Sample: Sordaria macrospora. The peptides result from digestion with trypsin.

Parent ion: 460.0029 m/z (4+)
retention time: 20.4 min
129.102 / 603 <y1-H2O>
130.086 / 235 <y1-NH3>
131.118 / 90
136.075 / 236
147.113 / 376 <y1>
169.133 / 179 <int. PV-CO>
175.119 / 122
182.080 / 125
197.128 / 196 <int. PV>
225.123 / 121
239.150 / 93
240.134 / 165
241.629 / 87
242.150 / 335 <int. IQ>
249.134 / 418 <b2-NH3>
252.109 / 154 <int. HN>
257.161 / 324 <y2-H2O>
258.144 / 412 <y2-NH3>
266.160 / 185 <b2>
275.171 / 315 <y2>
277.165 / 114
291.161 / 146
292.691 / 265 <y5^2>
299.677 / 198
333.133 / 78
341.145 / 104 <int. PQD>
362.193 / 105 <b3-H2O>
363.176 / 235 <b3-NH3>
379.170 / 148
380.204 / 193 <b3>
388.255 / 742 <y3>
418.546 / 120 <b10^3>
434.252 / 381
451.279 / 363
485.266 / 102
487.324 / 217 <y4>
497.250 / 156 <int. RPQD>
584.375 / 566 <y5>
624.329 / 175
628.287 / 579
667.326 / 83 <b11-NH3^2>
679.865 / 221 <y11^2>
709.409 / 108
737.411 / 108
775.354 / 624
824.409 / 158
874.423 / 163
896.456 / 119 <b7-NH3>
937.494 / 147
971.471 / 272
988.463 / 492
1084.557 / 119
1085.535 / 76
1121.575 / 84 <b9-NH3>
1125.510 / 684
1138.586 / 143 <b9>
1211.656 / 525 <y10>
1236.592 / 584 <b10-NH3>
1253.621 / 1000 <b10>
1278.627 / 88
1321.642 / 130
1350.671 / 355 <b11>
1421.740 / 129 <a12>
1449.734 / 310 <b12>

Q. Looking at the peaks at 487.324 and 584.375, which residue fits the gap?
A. A difference of 97.051 is observed; it matches proline (P), residue mass 97.053.

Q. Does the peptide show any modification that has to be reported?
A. Modifications to report: none.

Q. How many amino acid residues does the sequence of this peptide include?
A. 15 residues long.

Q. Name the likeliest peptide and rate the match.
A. KHNVFMRPQDPVIQK
Assignment confidence: 99%
Alternative assignments: none found

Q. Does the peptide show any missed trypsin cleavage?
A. The missed-cleavage count is 1, with no cut after K1.

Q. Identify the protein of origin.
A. hydroxyacylglutathione hydrolase (SMACR_02597, A0A8S9A722), residues 246 to 260.

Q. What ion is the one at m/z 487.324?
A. m/z 487.324 is identified as y4, representing the last 4 residues (VIQK), charge 1+.